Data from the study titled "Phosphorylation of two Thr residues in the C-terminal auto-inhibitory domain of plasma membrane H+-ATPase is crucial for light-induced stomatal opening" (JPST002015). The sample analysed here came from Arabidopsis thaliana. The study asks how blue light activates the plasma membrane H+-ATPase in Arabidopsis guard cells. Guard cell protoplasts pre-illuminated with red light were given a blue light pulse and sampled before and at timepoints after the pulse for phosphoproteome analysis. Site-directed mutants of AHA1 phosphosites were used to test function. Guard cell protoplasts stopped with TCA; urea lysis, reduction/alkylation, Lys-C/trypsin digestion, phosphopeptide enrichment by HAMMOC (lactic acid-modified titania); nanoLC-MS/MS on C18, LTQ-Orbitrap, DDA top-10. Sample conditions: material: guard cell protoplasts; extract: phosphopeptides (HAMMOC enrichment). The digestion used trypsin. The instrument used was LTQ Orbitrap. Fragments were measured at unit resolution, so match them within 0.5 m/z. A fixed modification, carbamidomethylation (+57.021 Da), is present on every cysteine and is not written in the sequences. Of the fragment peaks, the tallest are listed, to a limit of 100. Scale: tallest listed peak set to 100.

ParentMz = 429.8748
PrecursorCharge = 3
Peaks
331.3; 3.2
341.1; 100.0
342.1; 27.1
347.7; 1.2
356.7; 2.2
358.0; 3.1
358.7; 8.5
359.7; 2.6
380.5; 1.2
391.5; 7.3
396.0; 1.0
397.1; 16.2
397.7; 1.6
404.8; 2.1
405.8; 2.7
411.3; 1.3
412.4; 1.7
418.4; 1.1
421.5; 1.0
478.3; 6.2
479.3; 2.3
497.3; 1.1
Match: T(+79.97)LKGDSQFGVR (prob. 65%); alternatively TLKGDS(+79.97)QFGVR (prob. 35%)
Measured neutral mass: 1286.603 Da
Identified fragments, taking the likeliest candidate: y3 = 331.3, b7-H3PO4 2+ = 356.7, y7 2+ = 404.8, b7 2+ = 405.8, y4 = 478.3